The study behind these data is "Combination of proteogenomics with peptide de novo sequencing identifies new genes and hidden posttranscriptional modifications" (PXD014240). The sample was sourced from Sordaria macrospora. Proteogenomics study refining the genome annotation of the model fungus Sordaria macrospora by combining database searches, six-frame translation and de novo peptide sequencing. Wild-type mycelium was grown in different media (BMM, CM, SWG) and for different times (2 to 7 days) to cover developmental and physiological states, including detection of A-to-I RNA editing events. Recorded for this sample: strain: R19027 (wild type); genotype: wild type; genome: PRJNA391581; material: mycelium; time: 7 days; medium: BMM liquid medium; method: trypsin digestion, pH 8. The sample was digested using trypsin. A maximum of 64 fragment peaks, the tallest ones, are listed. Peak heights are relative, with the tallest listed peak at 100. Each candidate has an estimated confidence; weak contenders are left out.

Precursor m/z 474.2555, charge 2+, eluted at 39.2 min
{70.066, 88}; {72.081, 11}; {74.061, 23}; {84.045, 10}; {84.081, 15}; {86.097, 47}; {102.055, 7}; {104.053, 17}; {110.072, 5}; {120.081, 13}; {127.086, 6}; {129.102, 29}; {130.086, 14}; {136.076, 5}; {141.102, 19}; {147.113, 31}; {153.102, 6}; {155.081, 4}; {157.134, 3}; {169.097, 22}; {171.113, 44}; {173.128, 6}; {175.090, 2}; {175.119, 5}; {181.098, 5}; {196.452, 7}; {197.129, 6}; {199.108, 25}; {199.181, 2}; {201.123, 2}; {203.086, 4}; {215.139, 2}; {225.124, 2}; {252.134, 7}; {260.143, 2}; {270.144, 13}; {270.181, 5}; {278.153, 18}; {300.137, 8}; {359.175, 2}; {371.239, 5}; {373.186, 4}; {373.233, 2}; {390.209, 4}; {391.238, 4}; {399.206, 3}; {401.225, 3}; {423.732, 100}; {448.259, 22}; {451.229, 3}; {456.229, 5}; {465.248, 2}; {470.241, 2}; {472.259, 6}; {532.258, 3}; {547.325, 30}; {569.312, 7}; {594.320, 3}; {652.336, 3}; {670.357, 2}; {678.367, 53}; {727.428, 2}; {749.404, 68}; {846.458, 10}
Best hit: TPAMVGLMK (0.99)
Mods: none
Chemical formula: C41H74N10O11S2
Mass error: -1.6 ppm
Cleavages seen: 8 of 8
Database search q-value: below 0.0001
Taxon: Sordaria macrospora
Ions assigned: 70.066 = Imm-P | 72.081 = Imm-V | 74.061 = a1 | 84.081 = Imm-K-NH3 | 86.097 = Imm-L/I | 104.053 = Imm-M | 129.102 = y1-H2O | 130.086 = y1-NH3 | 141.102 = int. PA-CO | 147.113 = y1 | 169.097 = int. PA | 171.113 = a2 | 175.090 = int. AM-CO | 181.098 = b2-H2O | 199.108 = b2 | 203.086 = int. AM | 252.134 = b3-H2O | 260.143 = y2-H2O | 270.144 = b3 | 270.181 = int. VGL | 278.153 = y2 | 300.137 = int. PAM | 359.175 = int. AMVG | 391.238 = y3 | 399.206 = int. PAMV | 423.732 = y8 2+ | 448.259 = y4 | 456.229 = int. PAMVG | 465.248 = precursor-H2O 2+ | 547.325 = y5 | 569.312 = int. PAMVGL | 670.357 = b7 | 678.367 = y6 | 749.404 = y7 | 846.458 = y8